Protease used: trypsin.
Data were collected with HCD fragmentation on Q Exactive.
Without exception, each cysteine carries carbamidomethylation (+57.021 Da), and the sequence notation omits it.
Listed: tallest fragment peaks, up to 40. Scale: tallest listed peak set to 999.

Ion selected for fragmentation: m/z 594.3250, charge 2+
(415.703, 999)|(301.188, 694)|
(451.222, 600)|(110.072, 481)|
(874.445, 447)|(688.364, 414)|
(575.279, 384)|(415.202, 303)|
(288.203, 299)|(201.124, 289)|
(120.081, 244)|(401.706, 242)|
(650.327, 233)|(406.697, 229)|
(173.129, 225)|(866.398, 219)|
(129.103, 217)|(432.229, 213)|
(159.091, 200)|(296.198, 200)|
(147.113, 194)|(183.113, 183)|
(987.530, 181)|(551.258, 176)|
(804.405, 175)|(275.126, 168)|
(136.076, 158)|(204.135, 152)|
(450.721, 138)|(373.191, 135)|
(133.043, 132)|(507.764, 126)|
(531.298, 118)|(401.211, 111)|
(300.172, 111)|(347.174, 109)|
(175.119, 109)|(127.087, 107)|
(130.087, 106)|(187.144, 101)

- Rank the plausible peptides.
  VTLWLGDDLR
Estimated confidence: 0.99
Also possible: -

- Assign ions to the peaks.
  159.09 (W immonium), 173.13 (a2), 175.12 (y1), 183.11 (b2-18), 201.12 (b2), 288.20 (y2), 296.20 (b3-18), 575.28 (y5), 688.36 (y6), 874.45 (y7), 987.53 (y8)

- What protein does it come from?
  Twinkle mtDNA helicase (TWNK, Q5ZIW1, Gallus gallus), residues 310 to 319.

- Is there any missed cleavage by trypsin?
  Zero.

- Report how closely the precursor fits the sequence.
  Referenced to the computed m/z of 594.3246, the error is +0.7 ppm.